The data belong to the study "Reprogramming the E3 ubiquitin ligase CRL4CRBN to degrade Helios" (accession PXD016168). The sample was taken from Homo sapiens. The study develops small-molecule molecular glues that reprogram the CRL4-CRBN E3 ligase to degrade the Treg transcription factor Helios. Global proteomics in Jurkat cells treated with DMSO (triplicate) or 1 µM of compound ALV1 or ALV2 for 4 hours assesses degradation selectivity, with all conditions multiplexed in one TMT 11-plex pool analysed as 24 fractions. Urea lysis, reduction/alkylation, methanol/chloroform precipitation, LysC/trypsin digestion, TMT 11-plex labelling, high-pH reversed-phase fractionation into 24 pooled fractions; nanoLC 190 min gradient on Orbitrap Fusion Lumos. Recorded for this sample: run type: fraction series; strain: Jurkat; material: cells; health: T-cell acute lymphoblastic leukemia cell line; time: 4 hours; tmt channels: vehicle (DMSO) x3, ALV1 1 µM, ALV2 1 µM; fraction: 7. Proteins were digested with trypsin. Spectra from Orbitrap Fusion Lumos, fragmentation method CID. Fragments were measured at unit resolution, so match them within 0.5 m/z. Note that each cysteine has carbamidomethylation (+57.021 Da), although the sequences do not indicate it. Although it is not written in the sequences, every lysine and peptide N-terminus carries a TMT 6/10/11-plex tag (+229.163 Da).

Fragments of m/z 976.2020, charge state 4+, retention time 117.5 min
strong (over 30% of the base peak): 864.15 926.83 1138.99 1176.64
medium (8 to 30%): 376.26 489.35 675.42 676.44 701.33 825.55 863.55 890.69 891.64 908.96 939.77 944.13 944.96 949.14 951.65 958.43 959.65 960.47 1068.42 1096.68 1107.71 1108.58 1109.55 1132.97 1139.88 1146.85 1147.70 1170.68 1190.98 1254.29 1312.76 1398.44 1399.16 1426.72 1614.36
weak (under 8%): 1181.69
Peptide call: DAGPPGDTQ[+0.9840]PDCHAPTASWTSQDTAGCSQWLK 45%; alternatively DAGPPGDTQPDCHAPTASWTSQ[+0.9840]DTAGCSQWLK 10%; alternatively DAGPPGDTQPDCHAPTASWTSQDTAGCSQ[+0.9840]WLK 5%
Neutral mass: 3900.779 Da
Fragment assignments, taking the likeliest candidate:
- y1, 376.26
- y2, 489.35
- y3, 675.42
- y5, 890.69
- y7, 1107.71
- y14²⁺, 949.14
- b14²⁺, 825.55
- b19²⁺, 1096.68
- b20²⁺, 1146.85
- b21²⁺, 1190.98
- b25²⁺, 1398.44
- b26²⁺, 1426.72
- b29²⁺, 1614.36
- b21-H2O²⁺, 1181.69
- y3 isotope, 676.44